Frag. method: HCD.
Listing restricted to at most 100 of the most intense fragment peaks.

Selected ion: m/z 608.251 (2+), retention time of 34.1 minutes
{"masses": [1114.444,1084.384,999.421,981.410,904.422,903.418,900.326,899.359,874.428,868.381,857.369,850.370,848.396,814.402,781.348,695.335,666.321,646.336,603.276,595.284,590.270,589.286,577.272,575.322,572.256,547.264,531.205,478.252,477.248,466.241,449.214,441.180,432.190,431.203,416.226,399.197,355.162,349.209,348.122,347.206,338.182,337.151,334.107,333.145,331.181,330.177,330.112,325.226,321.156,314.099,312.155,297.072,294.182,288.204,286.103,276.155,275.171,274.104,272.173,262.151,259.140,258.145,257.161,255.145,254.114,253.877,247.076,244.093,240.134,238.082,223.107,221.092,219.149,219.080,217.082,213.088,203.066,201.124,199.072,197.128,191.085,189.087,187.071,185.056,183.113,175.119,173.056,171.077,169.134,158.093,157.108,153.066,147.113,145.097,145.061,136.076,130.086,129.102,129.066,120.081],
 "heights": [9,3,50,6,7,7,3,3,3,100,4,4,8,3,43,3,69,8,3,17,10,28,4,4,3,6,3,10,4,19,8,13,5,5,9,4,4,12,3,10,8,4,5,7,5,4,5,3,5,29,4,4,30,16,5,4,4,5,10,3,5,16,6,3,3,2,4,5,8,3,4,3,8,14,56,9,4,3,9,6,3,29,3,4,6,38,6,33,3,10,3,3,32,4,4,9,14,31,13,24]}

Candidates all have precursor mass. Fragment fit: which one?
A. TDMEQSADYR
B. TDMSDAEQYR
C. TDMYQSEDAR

B, namely TDMSDAEQYR.

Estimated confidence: 99%
Explained peaks: 136.08 [immonium Y] | 157.11 [y1-H2O] | 158.09 [y1-NH3] | 175.12 [y1] | 185.06 [SD-H2O internal] | 187.07 [DA internal] | 189.09 [a2] | 191.09 [MS-CO internal] | 199.07 [b2-H2O] | 203.07 [SD internal] | 217.08 [b2] | 219.08 [MS internal] | 247.08 [DM internal] | 274.10 [SDA internal] | 321.16 [y2-NH3] | 330.11 [b3-H2O] | 334.11 [DMS internal] | 338.18 [y2] | 348.12 [b3] | 449.21 [y3-NH3] | 466.24 [y3] | 577.27 [y4-H2O] | 595.28 [y4] | 666.32 [y5] | 781.35 [y6] | 850.37 [y7-H2O] | 868.38 [y7] | 981.41 [y8-H2O] | 999.42 [y8] | 1114.44 [y9]